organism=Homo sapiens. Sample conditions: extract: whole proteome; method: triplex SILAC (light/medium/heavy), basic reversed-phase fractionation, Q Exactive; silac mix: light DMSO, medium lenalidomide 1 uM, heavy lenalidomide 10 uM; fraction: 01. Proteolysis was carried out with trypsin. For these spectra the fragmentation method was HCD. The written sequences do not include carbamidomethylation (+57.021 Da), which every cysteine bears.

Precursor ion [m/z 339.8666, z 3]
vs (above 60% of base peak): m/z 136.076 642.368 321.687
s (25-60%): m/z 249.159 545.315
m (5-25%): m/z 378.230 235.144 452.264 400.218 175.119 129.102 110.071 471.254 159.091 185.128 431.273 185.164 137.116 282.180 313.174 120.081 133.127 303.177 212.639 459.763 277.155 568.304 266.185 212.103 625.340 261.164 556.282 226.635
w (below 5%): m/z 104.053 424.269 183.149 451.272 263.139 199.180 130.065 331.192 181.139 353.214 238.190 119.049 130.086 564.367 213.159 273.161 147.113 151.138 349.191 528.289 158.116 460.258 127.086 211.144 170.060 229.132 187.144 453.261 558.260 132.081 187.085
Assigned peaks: 175.119 [y1], 303.177 [y2], 431.273 [y3], 545.315 [y4], 273.161 [y4++], 642.368 [y5], 321.687 [y5++], 378.230 [y6++], 459.763 [y7++], 263.139 [b2], 528.289 [y4-NH3], 625.340 [y5-NH3], 313.174 [y5-NH3++], 235.144 [a2], 183.149 [internal-LP-CO], 211.144 [internal-LP], 212.103 [internal-PN], 249.159 [internal-YL-CO], 277.155 [internal-YL], 136.076 [imm(Y)]
Proposed sequence: VYLPNKQR
P(correct): 0.99
Could also be: none close
Modifications: none | Monoisotopic mass: 1016.5767 Da | Precursor error: +1.2 ppm | Share of listed intensity explained: 66% | Protein match: Serine/threonine-protein kinase A-Raf (ARAF, P10398) | Protein positions: 23-30